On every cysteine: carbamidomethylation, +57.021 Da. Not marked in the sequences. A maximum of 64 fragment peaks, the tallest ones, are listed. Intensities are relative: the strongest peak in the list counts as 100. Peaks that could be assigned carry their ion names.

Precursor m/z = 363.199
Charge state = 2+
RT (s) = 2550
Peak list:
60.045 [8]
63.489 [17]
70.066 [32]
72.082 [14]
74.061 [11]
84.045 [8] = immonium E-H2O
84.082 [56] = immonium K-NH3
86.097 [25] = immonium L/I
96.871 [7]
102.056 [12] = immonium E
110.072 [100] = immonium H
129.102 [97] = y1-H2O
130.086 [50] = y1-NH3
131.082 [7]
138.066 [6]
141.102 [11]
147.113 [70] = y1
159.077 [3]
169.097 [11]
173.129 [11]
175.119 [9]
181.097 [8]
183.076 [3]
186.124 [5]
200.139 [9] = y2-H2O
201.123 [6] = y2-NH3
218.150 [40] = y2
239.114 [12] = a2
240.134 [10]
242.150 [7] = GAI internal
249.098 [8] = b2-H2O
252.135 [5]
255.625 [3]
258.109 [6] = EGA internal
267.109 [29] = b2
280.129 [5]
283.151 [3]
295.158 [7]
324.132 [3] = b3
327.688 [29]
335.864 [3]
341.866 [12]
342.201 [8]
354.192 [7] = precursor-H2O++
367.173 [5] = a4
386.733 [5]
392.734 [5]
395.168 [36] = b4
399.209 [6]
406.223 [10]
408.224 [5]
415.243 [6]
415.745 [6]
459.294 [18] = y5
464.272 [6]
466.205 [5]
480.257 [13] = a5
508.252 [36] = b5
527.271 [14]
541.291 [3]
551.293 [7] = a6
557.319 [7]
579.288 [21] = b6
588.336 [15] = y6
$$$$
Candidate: HEGAIAK
Posterior probability: 90%
Modified residues: none
Calculated monoisotopic mass: 724.3868 Da
Share of listed intensity explained: 68%
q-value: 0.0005
Order not shown by the fragments: none

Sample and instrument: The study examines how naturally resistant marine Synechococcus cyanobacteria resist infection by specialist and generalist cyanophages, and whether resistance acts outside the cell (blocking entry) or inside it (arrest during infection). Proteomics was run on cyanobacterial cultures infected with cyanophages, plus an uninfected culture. Digestion: trypsin. The measurements used Q Exactive as the mass spectrometer and HCD for fragmentation.